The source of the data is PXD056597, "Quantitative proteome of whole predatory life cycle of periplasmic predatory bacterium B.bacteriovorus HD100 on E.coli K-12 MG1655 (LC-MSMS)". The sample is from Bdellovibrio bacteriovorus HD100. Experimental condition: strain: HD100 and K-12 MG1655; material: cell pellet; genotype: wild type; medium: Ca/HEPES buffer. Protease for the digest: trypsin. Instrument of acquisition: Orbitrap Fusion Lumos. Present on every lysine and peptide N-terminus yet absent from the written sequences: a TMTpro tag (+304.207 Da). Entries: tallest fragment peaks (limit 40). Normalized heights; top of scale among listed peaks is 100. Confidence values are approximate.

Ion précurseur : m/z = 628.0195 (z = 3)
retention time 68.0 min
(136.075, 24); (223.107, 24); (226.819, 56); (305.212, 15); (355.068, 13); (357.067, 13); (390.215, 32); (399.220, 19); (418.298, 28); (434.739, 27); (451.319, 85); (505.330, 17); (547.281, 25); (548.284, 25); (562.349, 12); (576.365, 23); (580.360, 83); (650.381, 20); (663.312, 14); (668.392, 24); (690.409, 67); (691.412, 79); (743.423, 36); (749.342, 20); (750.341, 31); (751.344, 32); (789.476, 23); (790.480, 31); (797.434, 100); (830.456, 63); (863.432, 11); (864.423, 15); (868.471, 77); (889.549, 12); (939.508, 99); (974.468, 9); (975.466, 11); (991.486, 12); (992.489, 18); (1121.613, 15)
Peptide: LYSEAAISYEK, probability 0.98
Theoretical neutral mass: 1881.0381 Da
Cleavages seen: 9 of 10
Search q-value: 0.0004
Source protein: Uncharacterized protein (Bd3776, Q6MGY9)
Residues: 90-100
Stretches of unproven order: Y2-S3
Annotation:
136.075	imm(Y)
305.212	intact tag
418.298	b1
451.319	y1
562.349	y2-H2O
580.360	y2
650.381	b3-H2O
668.392	b3
743.423	y3
797.434	b4
830.456	y4
868.471	b5
939.508	b6
1121.613	b8-H2O